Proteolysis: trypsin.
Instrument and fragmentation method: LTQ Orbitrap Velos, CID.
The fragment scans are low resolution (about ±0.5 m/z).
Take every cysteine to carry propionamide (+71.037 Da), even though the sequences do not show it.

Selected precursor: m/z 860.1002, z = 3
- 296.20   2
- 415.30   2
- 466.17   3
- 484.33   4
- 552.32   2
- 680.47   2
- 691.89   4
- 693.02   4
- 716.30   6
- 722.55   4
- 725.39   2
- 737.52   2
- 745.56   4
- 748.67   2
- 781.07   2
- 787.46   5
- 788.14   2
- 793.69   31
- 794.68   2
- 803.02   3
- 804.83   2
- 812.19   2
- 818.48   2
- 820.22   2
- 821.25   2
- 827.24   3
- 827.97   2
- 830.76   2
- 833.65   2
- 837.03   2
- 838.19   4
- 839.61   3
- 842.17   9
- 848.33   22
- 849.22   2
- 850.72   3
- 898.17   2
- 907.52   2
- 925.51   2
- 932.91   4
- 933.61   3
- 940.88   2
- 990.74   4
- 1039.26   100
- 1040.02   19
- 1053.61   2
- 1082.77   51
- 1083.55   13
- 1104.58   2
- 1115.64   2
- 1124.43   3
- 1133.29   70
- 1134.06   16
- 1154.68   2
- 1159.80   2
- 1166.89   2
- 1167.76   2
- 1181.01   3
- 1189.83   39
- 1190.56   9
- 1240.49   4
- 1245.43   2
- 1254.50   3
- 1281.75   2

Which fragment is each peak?
ion	m/z
y7	725.39
y23(3+)	793.69
y8-H2O	820.22
y8	838.19
b9	842.17
y18(2+)	932.91
y20(2+)	1039.26
y21(2+)	1082.77
y22(2+)	1133.29
y23(2+)	1189.83
y12	1254.50

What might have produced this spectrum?
* VTITSPDAGQIIKGDEDISFEGSAK (near certain, 99%)